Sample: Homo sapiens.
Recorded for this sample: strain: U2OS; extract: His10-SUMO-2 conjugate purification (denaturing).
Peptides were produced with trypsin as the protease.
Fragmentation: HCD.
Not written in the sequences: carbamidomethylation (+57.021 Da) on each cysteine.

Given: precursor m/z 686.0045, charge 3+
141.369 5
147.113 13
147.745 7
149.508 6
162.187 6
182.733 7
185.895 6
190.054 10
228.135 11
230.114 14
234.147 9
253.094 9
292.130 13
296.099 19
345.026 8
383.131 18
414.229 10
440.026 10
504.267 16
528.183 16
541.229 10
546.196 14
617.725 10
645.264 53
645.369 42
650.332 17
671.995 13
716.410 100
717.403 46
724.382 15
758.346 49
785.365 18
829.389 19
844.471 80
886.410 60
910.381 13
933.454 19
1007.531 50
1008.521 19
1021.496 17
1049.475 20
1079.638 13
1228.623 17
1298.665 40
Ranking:
  [Carbamyl]-DHSYVIAGYYQANERVK (99%)
Molecular formula: C91H134N26O29
Error: +5.2 ppm
Source protein: ER membrane protein complex subunit 8 (EMC8, O43402)
Position in protein: 84-100
Organism: Homo sapiens
Precursor neutral mass: 2054.992 Da
Order not fixed by the main ion series: D1-H2, N13-V16
Peak labels:
147.113 y1
292.130 internal YQ
296.099 b2
383.131 b3
414.229 y7-17^2
504.267 y8^2
528.183 b4-18
546.196 b4
645.264 b5
645.369 y5
716.410 y6
758.346 b6
829.389 b7
844.471 y7
886.410 b8
1007.531 y8
1049.475 b9
1298.665 y11